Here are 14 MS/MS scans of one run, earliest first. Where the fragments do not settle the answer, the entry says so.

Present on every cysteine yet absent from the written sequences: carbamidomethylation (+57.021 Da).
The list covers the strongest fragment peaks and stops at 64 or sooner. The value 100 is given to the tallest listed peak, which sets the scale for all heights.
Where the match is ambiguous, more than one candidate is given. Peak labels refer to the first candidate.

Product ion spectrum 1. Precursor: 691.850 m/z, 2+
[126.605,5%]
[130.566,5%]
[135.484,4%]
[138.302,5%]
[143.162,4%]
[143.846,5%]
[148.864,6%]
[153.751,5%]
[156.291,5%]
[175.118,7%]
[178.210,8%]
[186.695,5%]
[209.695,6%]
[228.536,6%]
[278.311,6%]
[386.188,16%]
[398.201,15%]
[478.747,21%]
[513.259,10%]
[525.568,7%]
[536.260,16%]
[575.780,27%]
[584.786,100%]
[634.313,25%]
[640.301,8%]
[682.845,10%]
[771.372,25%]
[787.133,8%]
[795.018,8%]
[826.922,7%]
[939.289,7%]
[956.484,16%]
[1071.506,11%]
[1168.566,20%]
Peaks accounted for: none made
Hits: no confident match

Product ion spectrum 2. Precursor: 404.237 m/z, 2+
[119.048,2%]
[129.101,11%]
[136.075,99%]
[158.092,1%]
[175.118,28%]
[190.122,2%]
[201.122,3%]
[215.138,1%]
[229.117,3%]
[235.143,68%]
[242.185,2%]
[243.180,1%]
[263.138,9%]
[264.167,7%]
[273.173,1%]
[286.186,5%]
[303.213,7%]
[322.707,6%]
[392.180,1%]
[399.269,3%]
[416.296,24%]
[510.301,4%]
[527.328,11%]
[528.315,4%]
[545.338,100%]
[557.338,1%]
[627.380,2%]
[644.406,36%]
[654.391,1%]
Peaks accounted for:
| m/z | ion |
|---|---|
| 545.338 | y5 |
| 136.075 | imm(Y) |
| 235.143 | a2 |
| 644.406 | y6 |
| 175.118 | y1 |
| 527.328 | y5-H2O |
| 263.138 | b2 |
| 264.167 | y5-H2O++ |
| 322.707 | y6++ |
| 528.315 | y5-NH3 |
| 201.122 | internal-SL |
| 627.380 | y6-NH3 |
| 158.092 | y1-NH3 |
| 273.173 | y5++ |
Hits:
* YVGSLLR (0.45)

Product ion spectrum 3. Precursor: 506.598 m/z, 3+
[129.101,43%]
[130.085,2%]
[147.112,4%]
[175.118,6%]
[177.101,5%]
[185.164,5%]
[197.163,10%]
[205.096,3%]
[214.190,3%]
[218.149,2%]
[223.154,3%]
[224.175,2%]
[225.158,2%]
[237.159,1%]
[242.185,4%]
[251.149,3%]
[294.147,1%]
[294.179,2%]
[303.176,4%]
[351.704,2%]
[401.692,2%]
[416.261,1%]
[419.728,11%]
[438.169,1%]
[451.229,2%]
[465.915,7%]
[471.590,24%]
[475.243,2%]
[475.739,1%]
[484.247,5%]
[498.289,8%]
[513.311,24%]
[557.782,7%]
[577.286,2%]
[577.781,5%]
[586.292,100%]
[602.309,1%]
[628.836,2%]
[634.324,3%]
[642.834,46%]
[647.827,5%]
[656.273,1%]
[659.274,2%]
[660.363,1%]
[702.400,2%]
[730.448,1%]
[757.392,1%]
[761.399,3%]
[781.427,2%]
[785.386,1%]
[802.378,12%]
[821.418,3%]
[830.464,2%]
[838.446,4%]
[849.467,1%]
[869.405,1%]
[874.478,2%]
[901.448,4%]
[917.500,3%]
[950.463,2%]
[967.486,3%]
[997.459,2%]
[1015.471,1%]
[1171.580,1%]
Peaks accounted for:
| m/z | ion |
|---|---|
| 129.101 | y1-H2O |
| 242.185 | b2 |
| 147.112 | y1 |
| 214.190 | a2 |
| 917.500 | b7 |
| 224.175 | b2-H2O |
| 225.158 | b2-NH3 |
| 130.085 | y1-NH3 |
| 628.836 | b10++ |
Hits:
* KIFERENEPIDK (0.35)

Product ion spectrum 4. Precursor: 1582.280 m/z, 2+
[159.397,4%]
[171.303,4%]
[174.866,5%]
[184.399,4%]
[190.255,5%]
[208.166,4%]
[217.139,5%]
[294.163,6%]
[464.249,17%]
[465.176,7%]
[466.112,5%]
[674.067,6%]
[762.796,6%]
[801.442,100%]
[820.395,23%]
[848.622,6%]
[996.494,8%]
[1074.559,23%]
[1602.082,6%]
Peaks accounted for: none made
Hits: none found

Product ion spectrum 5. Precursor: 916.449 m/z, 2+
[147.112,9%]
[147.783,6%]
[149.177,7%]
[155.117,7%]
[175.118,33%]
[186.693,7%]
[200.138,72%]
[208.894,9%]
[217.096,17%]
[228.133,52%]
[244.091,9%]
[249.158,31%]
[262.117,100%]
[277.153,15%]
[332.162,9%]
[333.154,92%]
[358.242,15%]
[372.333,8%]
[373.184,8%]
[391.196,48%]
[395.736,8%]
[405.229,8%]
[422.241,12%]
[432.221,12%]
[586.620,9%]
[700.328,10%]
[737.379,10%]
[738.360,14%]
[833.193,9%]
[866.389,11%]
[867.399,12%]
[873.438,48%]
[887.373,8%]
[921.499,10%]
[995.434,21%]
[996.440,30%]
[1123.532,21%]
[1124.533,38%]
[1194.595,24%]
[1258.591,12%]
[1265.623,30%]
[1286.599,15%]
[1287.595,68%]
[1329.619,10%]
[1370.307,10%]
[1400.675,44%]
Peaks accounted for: none made
Hits: none found

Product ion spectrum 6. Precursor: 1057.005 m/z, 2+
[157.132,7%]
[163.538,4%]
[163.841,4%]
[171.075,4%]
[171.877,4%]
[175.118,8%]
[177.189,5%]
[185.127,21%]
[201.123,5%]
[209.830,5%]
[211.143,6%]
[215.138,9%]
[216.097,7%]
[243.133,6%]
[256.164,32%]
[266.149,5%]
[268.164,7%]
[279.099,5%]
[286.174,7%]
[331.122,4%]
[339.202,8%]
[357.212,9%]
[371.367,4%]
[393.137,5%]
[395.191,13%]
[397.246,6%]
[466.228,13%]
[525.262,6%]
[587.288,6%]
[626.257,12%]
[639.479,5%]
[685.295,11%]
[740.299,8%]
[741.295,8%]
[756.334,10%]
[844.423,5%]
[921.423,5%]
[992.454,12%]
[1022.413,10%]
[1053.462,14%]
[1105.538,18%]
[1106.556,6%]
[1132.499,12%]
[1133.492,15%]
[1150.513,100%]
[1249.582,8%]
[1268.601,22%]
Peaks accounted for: none made
Hits: no confident match

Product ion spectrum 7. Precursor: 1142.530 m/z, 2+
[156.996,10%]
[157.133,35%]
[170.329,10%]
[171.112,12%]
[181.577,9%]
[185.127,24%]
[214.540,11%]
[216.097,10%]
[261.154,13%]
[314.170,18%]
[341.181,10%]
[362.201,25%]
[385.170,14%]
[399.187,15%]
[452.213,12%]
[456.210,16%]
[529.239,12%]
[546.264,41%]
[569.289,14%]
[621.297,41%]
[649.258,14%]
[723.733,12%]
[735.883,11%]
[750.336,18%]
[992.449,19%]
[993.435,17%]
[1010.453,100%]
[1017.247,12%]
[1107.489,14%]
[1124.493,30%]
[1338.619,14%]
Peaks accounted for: none made
Hits: unassigned

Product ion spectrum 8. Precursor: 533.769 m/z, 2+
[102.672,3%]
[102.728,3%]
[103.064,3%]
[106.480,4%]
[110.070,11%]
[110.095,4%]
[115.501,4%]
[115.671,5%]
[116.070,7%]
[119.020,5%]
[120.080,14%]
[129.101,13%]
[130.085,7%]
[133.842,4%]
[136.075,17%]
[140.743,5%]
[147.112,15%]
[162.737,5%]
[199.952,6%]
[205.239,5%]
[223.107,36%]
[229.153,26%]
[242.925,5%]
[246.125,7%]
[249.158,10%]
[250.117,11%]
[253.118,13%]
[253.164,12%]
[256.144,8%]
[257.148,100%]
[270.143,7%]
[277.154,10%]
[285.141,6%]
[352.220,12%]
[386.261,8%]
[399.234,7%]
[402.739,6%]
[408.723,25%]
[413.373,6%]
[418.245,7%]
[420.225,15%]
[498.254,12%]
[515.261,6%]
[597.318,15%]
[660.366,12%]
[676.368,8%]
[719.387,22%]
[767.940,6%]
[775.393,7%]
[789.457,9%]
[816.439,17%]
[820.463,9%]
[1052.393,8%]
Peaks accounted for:
| m/z | ion |
|---|---|
| 223.107 | a2 |
| 408.723 | y6++ |
| 719.387 | y5 |
| 816.439 | y6 |
| 136.075 | imm(Y) |
| 420.225 | y3 |
| 147.112 | y1 |
| 129.101 | y1-H2O |
| 130.085 | y1-NH3 |
Hits:
* SYPWICIK (0.75)

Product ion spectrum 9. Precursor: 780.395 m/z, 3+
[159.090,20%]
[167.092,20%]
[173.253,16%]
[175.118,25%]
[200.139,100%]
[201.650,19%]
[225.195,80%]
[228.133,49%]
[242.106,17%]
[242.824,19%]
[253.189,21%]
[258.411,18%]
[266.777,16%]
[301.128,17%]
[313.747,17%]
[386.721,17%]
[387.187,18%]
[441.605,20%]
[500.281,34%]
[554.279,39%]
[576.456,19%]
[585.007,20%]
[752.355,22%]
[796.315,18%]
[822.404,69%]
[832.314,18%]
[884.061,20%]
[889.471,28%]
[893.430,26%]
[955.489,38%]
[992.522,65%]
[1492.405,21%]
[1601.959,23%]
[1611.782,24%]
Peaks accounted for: none made
Hits: not identified

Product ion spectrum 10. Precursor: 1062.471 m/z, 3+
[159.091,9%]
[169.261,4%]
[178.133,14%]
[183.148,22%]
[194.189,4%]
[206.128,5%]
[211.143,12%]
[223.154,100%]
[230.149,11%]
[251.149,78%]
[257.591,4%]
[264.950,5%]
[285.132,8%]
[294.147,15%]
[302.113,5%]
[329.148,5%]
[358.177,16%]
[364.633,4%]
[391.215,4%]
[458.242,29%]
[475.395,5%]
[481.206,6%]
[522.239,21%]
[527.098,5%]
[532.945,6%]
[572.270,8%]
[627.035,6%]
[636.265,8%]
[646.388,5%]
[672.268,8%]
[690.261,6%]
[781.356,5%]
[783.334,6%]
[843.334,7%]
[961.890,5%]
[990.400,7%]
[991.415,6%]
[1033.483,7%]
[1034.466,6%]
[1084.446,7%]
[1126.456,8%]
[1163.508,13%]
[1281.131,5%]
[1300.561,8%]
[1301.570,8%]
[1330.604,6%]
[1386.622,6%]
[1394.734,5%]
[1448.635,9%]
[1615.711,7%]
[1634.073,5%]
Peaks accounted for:
| m/z | ion |
|---|---|
| 223.154 | a2 |
| 251.149 | b2 |
| 458.242 | y4-CH4SO |
| 183.148 | internal-LP-CO |
| 522.239 | y4 |
| 358.177 | internal-PIM(+15.99) |
| 294.147 | y2 |
| 1163.508 | y11-CH4SO |
| 211.143 | internal-LP |
| 230.149 | y2-CH4SO |
| 159.091 | imm(W) |
| 1448.635 | b11 |
| 1301.570 | y12-CH4SO isotope |
| 1126.456 | y10 |
| 1300.561 | y12-CH4SO |
| 285.132 | internal-FH |
| 636.265 | internal-PIM(+15.99)YD |
| 1033.483 | b8 |
| 783.334 | internal-PIM(+15.99)YDF |
| 781.356 | b12++ |
| 302.113 | internal-WD |
Hits:
* HLPIM(+15.99)YDFWDNILFHTGNFDGNPMM(+15.99)K (0.65)

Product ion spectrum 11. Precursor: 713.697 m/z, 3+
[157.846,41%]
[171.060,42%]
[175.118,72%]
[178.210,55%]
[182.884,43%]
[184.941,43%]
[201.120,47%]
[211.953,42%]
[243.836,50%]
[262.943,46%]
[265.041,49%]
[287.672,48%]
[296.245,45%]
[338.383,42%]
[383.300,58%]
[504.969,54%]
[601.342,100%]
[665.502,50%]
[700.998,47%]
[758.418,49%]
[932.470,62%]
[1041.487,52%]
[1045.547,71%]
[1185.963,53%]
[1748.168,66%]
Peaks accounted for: none made
Hits: no confident match

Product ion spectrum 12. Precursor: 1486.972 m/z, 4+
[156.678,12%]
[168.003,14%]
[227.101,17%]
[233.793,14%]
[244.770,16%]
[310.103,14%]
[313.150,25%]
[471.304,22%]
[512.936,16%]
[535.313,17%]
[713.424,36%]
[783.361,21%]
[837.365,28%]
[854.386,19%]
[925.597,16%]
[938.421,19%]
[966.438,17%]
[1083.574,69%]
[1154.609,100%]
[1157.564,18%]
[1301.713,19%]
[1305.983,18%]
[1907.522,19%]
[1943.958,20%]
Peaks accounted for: none made
Hits: no reliable match

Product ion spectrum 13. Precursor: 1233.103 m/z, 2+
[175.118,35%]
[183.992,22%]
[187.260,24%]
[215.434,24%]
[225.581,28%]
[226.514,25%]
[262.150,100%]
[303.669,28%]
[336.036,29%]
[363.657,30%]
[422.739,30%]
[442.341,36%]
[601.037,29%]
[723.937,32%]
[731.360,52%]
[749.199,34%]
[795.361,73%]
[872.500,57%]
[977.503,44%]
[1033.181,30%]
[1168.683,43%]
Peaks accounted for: none made
Hits: not identified

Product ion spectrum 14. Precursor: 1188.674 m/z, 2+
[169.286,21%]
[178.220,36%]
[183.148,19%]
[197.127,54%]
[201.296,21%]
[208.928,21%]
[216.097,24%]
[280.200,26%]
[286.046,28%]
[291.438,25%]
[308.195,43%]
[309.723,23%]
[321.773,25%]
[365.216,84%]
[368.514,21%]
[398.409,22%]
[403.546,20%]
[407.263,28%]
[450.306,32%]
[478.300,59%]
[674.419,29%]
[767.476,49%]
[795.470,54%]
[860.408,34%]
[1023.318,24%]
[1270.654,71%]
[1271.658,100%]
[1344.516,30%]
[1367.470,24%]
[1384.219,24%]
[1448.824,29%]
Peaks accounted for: none made
Hits: no reliable match

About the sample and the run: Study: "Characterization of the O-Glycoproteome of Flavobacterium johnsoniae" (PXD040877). Source species: Flavobacterium johnsoniae UW101. Conditions of this sample: strain: UW101; material: soluble fraction; extract: SDS-PAGE gel bands, trypsin digest. The digesting enzyme was trypsin. Instrument = Orbitrap Fusion Lumos.